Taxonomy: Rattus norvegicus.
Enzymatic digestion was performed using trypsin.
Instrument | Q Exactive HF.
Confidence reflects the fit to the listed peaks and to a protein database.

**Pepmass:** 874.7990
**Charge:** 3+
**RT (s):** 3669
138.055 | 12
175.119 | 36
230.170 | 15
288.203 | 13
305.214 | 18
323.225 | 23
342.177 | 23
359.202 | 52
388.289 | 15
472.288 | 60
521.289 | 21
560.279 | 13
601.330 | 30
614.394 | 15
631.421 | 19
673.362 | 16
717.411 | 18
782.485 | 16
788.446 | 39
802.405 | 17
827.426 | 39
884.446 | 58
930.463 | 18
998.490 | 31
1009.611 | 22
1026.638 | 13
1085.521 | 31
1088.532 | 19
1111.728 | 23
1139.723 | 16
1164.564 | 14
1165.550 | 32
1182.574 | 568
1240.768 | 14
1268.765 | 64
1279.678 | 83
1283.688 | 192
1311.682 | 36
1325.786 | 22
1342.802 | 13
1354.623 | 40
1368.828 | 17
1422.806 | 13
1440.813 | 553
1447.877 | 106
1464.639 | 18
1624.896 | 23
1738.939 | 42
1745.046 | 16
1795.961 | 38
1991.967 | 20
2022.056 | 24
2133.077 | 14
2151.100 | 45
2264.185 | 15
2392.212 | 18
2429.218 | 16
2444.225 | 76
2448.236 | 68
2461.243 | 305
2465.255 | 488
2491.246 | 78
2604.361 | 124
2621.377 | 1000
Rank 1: [TMTpro]-GLRPALGGLEGDPSNGPEELPSR
Estimated confidence: 99%
Share of listed intensity explained: 41%
From protein: Raftlin lipid raft linker 1 (Rftn1, A0ABK0M184)
Taxon: Rattus norvegicus
Annotated peaks: 175.119 is y1, 359.202 is y3, 472.288 is y4, 601.330 is y5, 827.426 is y7, 884.446 is y8, 998.490 is y9, 1085.521 is y10, 1182.574 is y11, 1354.623 is y13, 1991.967 is y20, 631.421 is b3, 1026.638 is b8, 1139.723 is b9, 1268.765 is b10, 1325.786 is b11, 1440.813 is b12, 1624.896 is b14, 1738.939 is b15, 1795.961 is b16, 2022.056 is b18, 2151.100 is b19, 2264.185 is b20, 342.177 is y3-17, 1164.564 is y11-18, 1165.550 is y11-17, 614.394 is b3-17, 782.485 is b5-17, 1009.611 is b8-17, 1422.806 is b12-18, 2133.077 is b19-18, 1111.728 is a9, 1240.768 is a10, 305.214 is cleaved tag